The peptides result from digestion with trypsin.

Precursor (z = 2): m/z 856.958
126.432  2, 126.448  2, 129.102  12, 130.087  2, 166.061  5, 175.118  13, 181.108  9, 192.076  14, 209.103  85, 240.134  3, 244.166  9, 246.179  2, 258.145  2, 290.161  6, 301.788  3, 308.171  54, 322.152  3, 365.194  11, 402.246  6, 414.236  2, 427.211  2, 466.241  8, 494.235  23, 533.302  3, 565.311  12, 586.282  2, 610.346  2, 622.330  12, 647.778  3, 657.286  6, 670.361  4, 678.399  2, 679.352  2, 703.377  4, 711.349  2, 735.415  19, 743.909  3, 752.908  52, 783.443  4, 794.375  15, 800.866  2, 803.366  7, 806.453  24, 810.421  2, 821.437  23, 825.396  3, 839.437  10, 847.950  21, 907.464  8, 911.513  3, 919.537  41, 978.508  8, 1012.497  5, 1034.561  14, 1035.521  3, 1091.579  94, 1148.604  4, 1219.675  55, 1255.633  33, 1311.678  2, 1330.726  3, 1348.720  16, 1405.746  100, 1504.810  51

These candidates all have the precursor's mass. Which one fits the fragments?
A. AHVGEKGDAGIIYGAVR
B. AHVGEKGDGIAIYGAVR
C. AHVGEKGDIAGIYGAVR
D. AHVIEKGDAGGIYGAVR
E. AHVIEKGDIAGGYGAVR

The answer is C.

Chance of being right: 0.99
Fragment matches: 175.118 y1 +R | 402.246 y4 +GAV | 565.311 y5 +Y | 678.399 y6 +I | 735.415 y7 +G | 806.453 y8 +A | 919.537 y9 +I | 1034.561 y10 +D | 1091.579 y11 +G | 1219.675 y12 +K | 610.346 y12++ | 1348.720 y13 +E | 1405.746 y14 +G | 703.377 y14++ | 1504.810 y15 +V | 752.908 y15++ | 821.437 y16++ +H | 209.103 b2 +AH | 308.171 b3 +V | 365.194 b4 +G | 494.235 b5 +E | 622.330 b6 +K | 679.352 b7 +G | 794.375 b8 +D | 907.464 b9 +I | 978.508 b10 +A | 1035.521 b11 +G | 1148.604 b12 +I | 1311.678 b13 +Y | 1330.726 y13-H2O | 743.909 y15-H2O++ | 290.161 b3-H2O | 181.108 a2 | 466.241 a5 | 847.950 precursor-H2O++ | 240.134 EK-H2O internal | 258.145 EK internal | 414.236 VGEK internal